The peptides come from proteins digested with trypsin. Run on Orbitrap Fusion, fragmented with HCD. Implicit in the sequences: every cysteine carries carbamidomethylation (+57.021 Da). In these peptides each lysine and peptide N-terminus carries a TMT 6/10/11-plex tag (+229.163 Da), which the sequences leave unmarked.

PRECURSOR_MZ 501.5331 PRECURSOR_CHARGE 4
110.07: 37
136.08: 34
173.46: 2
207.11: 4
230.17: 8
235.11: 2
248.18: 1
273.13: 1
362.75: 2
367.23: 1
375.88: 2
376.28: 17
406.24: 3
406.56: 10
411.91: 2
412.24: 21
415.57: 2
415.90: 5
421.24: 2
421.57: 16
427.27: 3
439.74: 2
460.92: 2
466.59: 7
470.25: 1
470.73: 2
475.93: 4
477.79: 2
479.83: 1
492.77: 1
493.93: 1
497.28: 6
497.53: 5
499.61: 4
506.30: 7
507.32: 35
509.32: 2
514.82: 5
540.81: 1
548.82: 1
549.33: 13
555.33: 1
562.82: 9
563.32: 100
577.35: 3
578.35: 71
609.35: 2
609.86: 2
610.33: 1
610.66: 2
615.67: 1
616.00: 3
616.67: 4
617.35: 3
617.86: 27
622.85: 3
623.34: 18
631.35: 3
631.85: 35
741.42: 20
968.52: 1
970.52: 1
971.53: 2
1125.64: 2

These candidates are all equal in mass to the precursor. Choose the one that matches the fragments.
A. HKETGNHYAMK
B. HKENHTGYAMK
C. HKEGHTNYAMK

A

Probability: 0.99
Ions assigned:
* 110.07 = Imm-H
* 136.08 = Imm-Y
* 207.11 = YA-CO internal
* 230.17 = tag ion
* 235.11 = YA internal
* 362.75 = b2 2+
* 367.23 = b1
* 375.88 = b6 3+
* 376.28 = y1
* 421.57 = b7 3+
* 427.27 = b3 2+
* 439.74 = y5 2+
* 475.93 = b8 3+
* 477.79 = b4 2+
* 497.28 = precursor-NH3 4+
* 497.53 = precursor-NH3 4+ iso1
* 499.61 = b9 3+
* 506.30 = b5 2+
* 507.32 = y2
* 563.32 = b6 2+
* 578.35 = y3
* 622.85 = b7-H2O 2+
* 623.34 = b7-NH3 2+
* 631.85 = b7 2+
* 741.42 = y4
* 1125.64 = b6